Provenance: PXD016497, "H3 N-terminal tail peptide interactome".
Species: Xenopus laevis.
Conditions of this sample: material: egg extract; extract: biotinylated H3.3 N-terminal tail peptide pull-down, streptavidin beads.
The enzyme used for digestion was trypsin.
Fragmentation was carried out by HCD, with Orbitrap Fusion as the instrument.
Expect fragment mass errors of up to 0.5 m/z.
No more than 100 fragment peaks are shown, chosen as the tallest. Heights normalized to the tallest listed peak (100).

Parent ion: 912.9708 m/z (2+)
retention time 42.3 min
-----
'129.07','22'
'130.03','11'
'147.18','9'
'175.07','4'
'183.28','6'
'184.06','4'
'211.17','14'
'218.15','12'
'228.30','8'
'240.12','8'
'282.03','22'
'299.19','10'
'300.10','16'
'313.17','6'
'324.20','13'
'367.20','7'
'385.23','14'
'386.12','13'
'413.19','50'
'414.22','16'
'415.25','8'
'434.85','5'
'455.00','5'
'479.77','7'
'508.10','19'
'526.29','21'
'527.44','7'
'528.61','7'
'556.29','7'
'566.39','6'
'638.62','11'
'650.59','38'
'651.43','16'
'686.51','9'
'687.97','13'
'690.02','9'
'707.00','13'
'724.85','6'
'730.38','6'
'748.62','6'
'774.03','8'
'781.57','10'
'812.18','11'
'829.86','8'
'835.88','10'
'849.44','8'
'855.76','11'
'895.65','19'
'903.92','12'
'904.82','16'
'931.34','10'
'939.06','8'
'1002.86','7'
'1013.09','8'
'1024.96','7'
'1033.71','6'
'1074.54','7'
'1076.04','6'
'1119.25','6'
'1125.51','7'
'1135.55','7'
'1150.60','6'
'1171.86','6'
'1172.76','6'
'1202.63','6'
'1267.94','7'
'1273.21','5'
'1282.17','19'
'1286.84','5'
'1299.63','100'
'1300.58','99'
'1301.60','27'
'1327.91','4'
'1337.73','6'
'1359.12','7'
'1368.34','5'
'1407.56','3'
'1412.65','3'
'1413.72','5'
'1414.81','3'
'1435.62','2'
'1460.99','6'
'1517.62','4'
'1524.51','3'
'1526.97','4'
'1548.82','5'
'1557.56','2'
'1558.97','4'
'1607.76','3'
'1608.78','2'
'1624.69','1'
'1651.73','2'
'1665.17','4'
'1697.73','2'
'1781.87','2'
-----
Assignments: 147.18 -> y1, 218.15 -> y2, 686.51 -> y6, 1202.63 -> y10, 1299.63 -> y11, 650.59 -> y11(2+), 1412.65 -> y12, 707.00 -> y12(2+), 812.18 -> y14(2+), 855.76 -> y15(2+), 300.10 -> b3, 413.19 -> b4, 526.29 -> b5, 1607.76 -> b14, 129.07 -> y1-18, 313.17 -> y3-18, 282.03 -> b3-18, 175.07 -> a2, 385.23 -> a4 or y4-17, 903.92 -> p-18(2+), 414.22 -> b4 M+1, 527.44 -> b5 M+1, 1300.58 -> y11 M+1, 1608.78 -> b14 M+1
Assignment: DSPLLPEEEEQRAIAK
Match confidence: very strong, 99%
Monoisotopic mass: 1823.9265 Da
Backbone bonds with an ion: 9 of 15
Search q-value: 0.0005
Precursor neutral mass: 1823.927 Da
Order taken from the database: Q11-I14